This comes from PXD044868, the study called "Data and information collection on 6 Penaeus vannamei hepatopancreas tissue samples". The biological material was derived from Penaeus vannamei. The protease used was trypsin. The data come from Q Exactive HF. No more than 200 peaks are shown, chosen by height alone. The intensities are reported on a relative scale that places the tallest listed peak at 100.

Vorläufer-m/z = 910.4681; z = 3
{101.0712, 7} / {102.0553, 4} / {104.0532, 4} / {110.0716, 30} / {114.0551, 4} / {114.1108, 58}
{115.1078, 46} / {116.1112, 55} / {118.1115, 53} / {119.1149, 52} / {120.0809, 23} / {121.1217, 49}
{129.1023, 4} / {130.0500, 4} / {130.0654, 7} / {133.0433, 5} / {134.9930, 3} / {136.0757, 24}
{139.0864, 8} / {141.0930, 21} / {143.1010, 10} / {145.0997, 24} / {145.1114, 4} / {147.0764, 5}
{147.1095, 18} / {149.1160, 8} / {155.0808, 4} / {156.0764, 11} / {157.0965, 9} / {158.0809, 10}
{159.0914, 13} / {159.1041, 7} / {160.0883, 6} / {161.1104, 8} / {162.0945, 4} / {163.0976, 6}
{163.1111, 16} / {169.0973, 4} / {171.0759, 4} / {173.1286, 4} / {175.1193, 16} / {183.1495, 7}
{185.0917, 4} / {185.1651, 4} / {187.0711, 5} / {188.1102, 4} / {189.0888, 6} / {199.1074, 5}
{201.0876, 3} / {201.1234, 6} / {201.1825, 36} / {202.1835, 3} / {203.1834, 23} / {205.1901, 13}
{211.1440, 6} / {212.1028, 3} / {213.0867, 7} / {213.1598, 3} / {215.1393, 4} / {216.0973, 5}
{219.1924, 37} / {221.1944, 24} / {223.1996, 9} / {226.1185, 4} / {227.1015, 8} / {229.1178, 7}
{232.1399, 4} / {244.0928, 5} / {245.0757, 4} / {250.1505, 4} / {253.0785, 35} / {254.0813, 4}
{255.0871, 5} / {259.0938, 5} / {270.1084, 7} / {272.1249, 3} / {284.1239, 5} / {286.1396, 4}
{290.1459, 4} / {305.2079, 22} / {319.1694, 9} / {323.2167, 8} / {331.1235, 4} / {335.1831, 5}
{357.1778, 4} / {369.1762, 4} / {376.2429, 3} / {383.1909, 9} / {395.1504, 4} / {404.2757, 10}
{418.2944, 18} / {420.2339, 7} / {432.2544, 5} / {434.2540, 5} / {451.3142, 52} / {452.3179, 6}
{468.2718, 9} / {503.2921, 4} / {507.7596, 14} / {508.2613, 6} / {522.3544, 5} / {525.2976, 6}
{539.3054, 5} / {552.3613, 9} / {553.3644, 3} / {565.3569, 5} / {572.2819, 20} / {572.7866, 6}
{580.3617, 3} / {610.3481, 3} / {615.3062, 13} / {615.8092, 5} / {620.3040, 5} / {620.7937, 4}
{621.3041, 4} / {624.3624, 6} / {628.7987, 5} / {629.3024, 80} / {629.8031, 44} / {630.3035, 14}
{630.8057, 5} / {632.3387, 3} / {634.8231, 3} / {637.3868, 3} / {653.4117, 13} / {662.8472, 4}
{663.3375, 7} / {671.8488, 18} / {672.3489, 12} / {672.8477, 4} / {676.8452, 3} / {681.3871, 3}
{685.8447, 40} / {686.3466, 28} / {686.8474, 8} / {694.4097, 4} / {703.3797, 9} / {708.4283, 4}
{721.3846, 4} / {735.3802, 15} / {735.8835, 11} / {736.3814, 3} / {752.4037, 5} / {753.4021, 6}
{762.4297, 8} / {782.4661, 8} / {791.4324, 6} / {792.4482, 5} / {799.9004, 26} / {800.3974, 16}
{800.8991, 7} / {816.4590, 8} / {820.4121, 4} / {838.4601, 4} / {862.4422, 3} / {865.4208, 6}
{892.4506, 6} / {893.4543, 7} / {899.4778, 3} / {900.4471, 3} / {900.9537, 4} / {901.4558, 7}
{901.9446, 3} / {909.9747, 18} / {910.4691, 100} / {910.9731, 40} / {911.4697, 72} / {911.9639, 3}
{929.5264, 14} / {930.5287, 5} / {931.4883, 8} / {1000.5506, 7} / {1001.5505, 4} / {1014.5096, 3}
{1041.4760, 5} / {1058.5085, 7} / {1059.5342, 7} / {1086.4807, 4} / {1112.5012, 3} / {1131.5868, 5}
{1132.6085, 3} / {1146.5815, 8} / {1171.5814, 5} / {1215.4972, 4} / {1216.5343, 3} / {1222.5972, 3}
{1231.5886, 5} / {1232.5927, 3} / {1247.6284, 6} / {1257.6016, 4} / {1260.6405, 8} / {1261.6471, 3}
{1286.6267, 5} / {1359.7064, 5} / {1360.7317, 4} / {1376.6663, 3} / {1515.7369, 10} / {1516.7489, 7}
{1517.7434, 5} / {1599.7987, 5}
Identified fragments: 451.3142 -> y1 | 552.3613 -> y2 | 653.4117 -> y3 | 929.5264 -> y5 | 1000.5506 -> y6 | 1131.5868 -> y7 | 1260.6405 -> y8 | 1359.7064 -> y9 | 418.2944 -> b1 | 762.4297 -> b5 | 899.4778 -> b6 | 1014.5096 -> b7 | 507.7596 -> b7++ | 572.2819 -> b8++ | 1257.6016 -> b9 | 629.3024 -> b9++ | 685.8447 -> b10++ | 735.3802 -> b11++ | 799.9004 -> b12++ | 865.4208 -> b13++ | 671.8488 -> y9-NH3++ | 620.3040 -> b9-H2O++ | 620.7937 -> b9-NH3++ | 676.8452 -> b10-H2O++ | 910.4691 -> precursor+++ | 357.1778 -> ENI internal | 102.0553 -> imm. E | 104.0532 -> imm. M | 110.0716 -> imm. H | 114.1108 -> tag reporter | 115.1078 -> tag reporter | 116.1112 -> tag reporter | 118.1115 -> tag reporter | 119.1149 -> tag reporter | 121.1217 -> tag reporter | 452.3179 -> y1 M+1 | 508.2613 -> b7++ M+1 | 553.3644 -> y2 M+1 | 572.7866 -> b8++ M+1 | 629.8031 -> b9++ M+1 | 630.3035 -> b9++ M+2 | 630.8057 -> b9++ M+3 | 672.3489 -> y9-NH3++ M+1 | 672.8477 -> y9-NH3++ M+2 | 686.3466 -> b10++ M+1 | 686.8474 -> b10++ M+2 | 735.8835 -> b11++ M+1 | 736.3814 -> b11++ M+2 | 800.3974 -> b12++ M+1 | 800.8991 -> b12++ M+2 | 930.5287 -> y5 M+1 | 1001.5505 -> y6 M+1 | 1261.6471 -> y8 M+1
Sequence: (+304.21)-LAASDHDENIVEMAFETTK(+304.21)
Posterior probability: 0.99
Precursor error: -0.5 ppm; Intensity explained: 47%; Bond coverage: 14 of 18; From protein: Putative brefeldin A-inhibited guanine nucleotide-exchange protein 1 isoform X2 (C7M84_008991, A0A3R7PI33); Position in protein: 581-599; Protein's organism: Penaeus vannamei; Observed mass: 2728.382 Da; Cleavage: one end was not made by the enzyme